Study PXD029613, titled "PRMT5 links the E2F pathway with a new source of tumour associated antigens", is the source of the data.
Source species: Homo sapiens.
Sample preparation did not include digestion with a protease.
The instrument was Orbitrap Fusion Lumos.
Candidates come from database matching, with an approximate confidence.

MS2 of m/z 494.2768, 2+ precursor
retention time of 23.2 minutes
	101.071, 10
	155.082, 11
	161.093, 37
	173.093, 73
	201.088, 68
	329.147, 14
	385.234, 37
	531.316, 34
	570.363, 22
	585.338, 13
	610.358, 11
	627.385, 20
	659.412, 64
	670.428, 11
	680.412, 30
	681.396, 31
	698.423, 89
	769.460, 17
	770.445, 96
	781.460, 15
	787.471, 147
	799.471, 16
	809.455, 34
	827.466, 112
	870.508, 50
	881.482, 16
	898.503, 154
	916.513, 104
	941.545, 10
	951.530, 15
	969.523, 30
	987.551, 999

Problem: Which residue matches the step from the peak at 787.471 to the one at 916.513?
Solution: The residue mass of glutamate (E) is 129.043, which matches the gap of 129.042.

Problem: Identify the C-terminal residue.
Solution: It is alanine (A).

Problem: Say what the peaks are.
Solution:
  161.093 y2
  531.316 y5
  659.412 y6
  787.471 y7
  916.513 y8
  201.088 b2
  329.147 b3
  585.338 b5
  698.423 b6
  827.466 b7
  898.503 b8
  769.460 y7-H2O
  770.445 y7-NH3
  385.234 y7-H2O 2+
  680.412 b6-H2O
  681.396 b6-NH3
  809.455 b7-H2O
  881.482 b8-NH3
  173.093 a2
  670.428 a6
  799.471 a7
  870.508 a8
  987.551 prec
  101.071 Imm-Q

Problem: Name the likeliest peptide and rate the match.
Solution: AEQKKLEAA
Match confidence: confident
Close rivals: none in contention

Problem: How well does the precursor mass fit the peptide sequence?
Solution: The computed m/z is 494.2771; the error is therefore -0.6 ppm.

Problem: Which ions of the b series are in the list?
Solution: b2, b3, b5, b6, b7 and b8.

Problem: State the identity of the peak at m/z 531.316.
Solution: The ion at m/z 531.316 is y5, corresponding to the last 5 residues (KLEAA), charge 1+.